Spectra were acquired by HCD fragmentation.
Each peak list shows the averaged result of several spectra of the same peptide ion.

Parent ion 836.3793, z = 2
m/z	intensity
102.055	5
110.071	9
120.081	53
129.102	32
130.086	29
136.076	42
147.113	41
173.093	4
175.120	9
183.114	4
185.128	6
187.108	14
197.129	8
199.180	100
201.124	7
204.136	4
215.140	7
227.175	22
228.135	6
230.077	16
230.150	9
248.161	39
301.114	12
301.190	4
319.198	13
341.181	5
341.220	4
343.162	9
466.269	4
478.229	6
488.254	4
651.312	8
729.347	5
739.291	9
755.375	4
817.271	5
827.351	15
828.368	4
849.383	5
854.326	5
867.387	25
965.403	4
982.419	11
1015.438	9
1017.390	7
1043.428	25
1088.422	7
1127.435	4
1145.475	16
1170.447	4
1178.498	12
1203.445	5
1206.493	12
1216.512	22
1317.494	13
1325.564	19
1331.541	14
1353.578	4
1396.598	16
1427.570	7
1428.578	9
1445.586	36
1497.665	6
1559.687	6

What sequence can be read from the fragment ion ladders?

The precursor is at m/z 836.3793, its charge is 2+, and its neutral mass is 1670.744 Da.

We read the y series from the C-terminus, starting from water plus a proton (19.018):
y1 147.113: +128.095 = K
y2 248.161: +101.048 = T
y3 319.198: +71.037 = A
y4 466.269: +147.071 = F
y ion 982.419: +516.150 = a gap, not read here
y ion 1145.475: +163.056 = Y
y ion 1216.512: +71.037 = A
y ion 1331.541: +115.029 = D
y ion 1445.586: +114.045 = N
The whole peptide (MH+) lies 226.17 above the last y ion, matching tentatively L/I + L/I

b series read N-terminus first; origin at a proton (1.007):
b2 227.175: +226.168 = tentatively L/I + L/I
b3 341.220: +114.045 = N
b ion 827.351: +486.131 = a gap, not read here
b ion 1043.428: +216.077 = possibly C + L/I, or D + T, or E + S
b ion 1206.493: +163.065 = Y

b 827.351 plus y 982.419 differs from the neutral mass plus two protons by 137.01 = D(+21.98)

Putting the steps together: [gap 226.168]NDAYD(+21.98)[gap 216.077]YFATK. This is not a full sequence.

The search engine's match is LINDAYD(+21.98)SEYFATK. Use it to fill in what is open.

226.168 Da is LI, whose residues add up to 226.168.
216.077 Da is SE, whose residues add up to 216.075.
Calculated mass 1670.744 Da; observed 1670.744 Da.

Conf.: 0.99
Annotated peaks:
* 147.11 = y1 +K
* 248.16 = y2 +T
* 319.20 = y3 +A
* 466.27 = y4 +F
* 982.42 = y8
* 1145.48 = y9 +Y
* 1216.51 = y10 +A
* 1331.54 = y11 +D
* 1445.59 = y12 +N
* 227.18 = b2 +LI
* 341.22 = b3 +N
* 827.35 = b7
* 1043.43 = b9 +SE
* 1206.49 = b10 +Y
* 129.10 = y1-18
* 130.09 = y1-17
* 230.15 = y2-18
* 301.19 = y3-18
* 1427.57 = y12-18
* 199.18 = a2
* 1015.44 = a9
* 1178.50 = a10
* 173.09 = internal-AT
* 228.14 = internal-IN
* 230.08 = internal-ND
* 301.11 = internal-NDA
* 343.16 = internal-IND
* 102.06 = immonium E
* 120.08 = immonium F
* 136.08 = immonium Y
* 828.37 = b7 13C
* 1428.58 = y12-18 13C